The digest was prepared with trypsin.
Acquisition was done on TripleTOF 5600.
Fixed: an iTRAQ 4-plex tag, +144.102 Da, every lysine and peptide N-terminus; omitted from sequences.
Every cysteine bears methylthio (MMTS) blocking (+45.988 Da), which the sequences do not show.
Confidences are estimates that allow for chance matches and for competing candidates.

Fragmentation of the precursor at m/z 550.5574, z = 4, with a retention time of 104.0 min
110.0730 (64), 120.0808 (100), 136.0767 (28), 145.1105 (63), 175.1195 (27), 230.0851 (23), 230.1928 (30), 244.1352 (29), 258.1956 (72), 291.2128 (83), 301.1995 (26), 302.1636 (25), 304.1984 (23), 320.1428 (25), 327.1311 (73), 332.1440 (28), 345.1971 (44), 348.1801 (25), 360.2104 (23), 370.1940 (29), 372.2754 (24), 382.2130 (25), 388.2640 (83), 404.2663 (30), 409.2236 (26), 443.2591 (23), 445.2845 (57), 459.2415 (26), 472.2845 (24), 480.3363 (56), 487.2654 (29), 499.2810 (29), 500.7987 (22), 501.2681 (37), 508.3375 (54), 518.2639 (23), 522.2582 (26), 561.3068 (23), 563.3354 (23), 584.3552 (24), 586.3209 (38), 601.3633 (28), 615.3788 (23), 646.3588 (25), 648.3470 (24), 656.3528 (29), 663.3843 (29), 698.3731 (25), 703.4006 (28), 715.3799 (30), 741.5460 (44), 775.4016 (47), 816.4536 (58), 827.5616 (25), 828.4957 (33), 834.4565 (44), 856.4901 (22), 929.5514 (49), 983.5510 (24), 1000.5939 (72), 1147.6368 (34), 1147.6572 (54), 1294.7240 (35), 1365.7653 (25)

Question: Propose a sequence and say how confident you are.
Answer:
1. LLHPGGDAFFATLNRGPK (secure)

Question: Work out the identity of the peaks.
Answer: Imm-H 110.07; Imm-F 120.08; a1 230.19; b1 258.20; y1 291.21; y4++ 301.20; b6++ 360.21; y2 388.26; y3 445.28; a3 480.34; y8++ 500.80; b3 508.34; y4-NH3 584.36; b7-H2O 816.45; y6 828.50; b7 834.46; y7 929.55; y8-NH3 983.55; y8 1000.59; y9 1147.66; y10 1294.72; y11 1365.77

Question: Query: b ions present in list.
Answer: b1, b3, b6 and b7.

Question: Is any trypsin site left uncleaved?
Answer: 1; cleavage was missed after R15.